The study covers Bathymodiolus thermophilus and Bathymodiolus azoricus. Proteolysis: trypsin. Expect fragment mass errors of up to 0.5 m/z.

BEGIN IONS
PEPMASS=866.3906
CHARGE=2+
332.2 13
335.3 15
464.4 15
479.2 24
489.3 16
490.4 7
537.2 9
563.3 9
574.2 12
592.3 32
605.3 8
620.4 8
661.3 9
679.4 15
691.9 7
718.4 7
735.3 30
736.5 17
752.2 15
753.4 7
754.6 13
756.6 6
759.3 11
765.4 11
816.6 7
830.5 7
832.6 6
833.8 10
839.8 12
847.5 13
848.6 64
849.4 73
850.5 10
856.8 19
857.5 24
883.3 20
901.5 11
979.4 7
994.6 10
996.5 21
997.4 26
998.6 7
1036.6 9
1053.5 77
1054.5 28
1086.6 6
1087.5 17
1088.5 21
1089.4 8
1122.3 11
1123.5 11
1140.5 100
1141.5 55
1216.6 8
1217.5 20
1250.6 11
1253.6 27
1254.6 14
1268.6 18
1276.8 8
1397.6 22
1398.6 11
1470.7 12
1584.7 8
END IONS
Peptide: DSFEISGFNN[+0.9840]GVETSK
Posterior probability: 98%
Calculated monoisotopic mass: 1730.7635 Da
Explained intensity: 62%
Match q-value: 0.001
Neutral mass: 1730.767 Da
Order not fixed by the main ion series: D1-S2, T14-K16
Peak assignments: b(3)-H2O at 332.2 | y(3) at 335.3 | b(4) at 479.2 | y(5) at 563.3 | b(5) at 592.3 | y(6) at 620.4 | b(6)-H2O at 661.3 | b(6) at 679.4 | y(13) 2+ at 691.9 | y(7) at 735.3 | y(14)-H2O 2+ at 756.6 | y(14) 2+ at 765.4 | y(8) at 849.4 | y(8) iso1 at 850.5 | prec-H2O 2+ at 857.5 | b(8) at 883.3 | y(9) at 996.5 | b(9) at 997.4 | b(9) iso1 at 998.6 | y(10) at 1053.5 | y(10) iso1 at 1054.5 | y(11) at 1140.5 | y(11) iso1 at 1141.5 | b(12)-H2O at 1250.6 | y(12) at 1253.6 | y(12) iso1 at 1254.6 | b(12) at 1268.6 | b(13) at 1397.6 | b(13) iso1 at 1398.6